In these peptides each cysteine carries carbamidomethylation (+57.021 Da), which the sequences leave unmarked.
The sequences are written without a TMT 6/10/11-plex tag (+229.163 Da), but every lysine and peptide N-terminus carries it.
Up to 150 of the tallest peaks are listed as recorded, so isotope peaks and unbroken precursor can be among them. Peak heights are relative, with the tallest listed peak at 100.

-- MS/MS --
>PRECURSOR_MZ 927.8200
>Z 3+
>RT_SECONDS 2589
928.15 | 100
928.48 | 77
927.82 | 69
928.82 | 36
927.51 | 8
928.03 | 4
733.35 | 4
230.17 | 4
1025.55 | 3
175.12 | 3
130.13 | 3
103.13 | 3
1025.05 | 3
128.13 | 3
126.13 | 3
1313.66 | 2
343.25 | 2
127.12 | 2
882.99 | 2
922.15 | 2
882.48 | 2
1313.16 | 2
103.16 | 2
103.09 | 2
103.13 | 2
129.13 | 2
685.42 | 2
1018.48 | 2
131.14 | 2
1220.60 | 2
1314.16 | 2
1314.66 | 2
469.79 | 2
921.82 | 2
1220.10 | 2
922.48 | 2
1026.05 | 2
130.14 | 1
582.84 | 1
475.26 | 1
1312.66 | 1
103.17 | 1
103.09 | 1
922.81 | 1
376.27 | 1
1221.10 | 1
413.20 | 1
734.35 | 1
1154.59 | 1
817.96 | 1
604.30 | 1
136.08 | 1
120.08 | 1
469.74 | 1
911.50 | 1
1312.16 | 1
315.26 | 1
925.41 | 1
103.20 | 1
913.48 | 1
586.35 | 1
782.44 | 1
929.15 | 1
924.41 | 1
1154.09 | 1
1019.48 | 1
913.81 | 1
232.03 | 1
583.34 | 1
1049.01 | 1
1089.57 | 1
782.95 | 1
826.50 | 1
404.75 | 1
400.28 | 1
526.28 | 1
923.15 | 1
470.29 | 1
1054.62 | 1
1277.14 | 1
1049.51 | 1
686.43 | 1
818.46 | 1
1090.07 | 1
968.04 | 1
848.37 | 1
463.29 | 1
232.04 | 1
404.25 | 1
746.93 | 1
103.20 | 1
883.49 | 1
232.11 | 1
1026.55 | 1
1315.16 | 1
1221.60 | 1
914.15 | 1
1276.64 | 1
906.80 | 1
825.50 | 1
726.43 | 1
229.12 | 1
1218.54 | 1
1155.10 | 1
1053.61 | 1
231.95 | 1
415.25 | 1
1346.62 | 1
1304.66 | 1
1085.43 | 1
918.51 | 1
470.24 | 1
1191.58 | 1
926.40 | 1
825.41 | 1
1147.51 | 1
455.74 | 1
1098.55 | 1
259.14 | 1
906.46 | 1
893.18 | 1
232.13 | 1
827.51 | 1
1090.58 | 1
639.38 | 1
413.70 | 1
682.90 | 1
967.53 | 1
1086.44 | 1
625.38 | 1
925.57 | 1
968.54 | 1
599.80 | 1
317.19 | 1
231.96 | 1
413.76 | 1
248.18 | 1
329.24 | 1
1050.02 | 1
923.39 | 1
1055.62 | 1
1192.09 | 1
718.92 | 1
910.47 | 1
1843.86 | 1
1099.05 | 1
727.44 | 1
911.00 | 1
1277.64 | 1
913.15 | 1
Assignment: LGWVPRPELSAGAAEGLDEEQATR
Assignment confidence: confident
Elemental formula: C118[13C]4H194N33[15N]O40
Calculated monoisotopic mass: 2780.4296 Da
Matched intensity: 83%
Backbone bonds with an ion: 19 of 23
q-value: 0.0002
Neutral mass: 2780.438 Da
Marked peaks: 175.12 [y1], 475.26 [y4], 604.30 [y5], 733.35 [y6], 848.37 [y7], 1018.48 [y9], 1147.51 [y10], 1346.62 [y13], 1843.86 [y18], 1049.01 [y20++], 1098.55 [y21++], 1191.58 [y22++], 1220.10 [y23++], 343.25 [b1], 400.28 [b2], 586.35 [b3], 685.42 [b4], 469.79 [b6++], 582.84 [b8++], 639.38 [b9++], 682.90 [b10++], 746.93 [b12++], 782.44 [b13++], 817.96 [b14++], 882.48 [b15++], 911.00 [b16++], 967.53 [b17++], 1025.05 [b18++], 1089.57 [b19++], 1154.09 [b20++], 259.14 [y2-NH3], 315.26 [a1], 921.82 [parent-H2O+++], 927.82 [parent+++], 229.12 [int(LD)], 230.17 [tag ion], 126.13 [tag reporter], 127.12 [tag reporter], 128.13 [tag reporter], 129.13 [tag reporter], 130.13 [tag reporter], 130.14 [tag reporter], 131.14 [tag reporter], 470.29 [b6++ M+1], 583.34 [b8++ M+1], 686.43 [b4 M+1], 734.35 [y6 M+1], 782.95 [b13++ M+1], 818.46 [b14++ M+1], 882.99 [b15++ M+1], 883.49 [b15++ M+2], 922.15 [parent-H2O+++ M+1], 922.48 [parent-H2O+++ M+2], 922.81 [parent-H2O+++ M+3], 928.15 [parent+++ M+1], 928.48 [parent+++ M+2], 928.82 [parent+++ M+3], 968.04 [b17++ M+1], 968.54 [b17++ M+2], 1019.48 [y9 M+1], 1025.55 [b18++ M+1], 1026.05 [b18++ M+2], 1026.55 [b18++ M+3], 1049.51 [y20++ M+1], 1050.02 [y20++ M+2], 1090.07 [b19++ M+1], 1090.58 [b19++ M+2], 1099.05 [y21++ M+1], 1154.59 [b20++ M+1], 1155.10 [b20++ M+2], 1192.09 [y22++ M+1], 1220.60 [y23++ M+1], 1221.10 [y23++ M+2], 1221.60 [y23++ M+3]

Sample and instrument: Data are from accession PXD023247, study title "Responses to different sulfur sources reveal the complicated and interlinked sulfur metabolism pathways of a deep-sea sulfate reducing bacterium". The material is from Oceanidesulfovibrio marinus. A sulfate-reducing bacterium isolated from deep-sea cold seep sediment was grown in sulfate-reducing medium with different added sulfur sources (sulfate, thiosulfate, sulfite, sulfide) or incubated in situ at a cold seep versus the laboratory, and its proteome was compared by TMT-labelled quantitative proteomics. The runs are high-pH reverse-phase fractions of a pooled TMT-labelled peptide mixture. Protein cleavage by trypsin. Fragment spectra were generated by HCD and measured on Q Exactive Plus.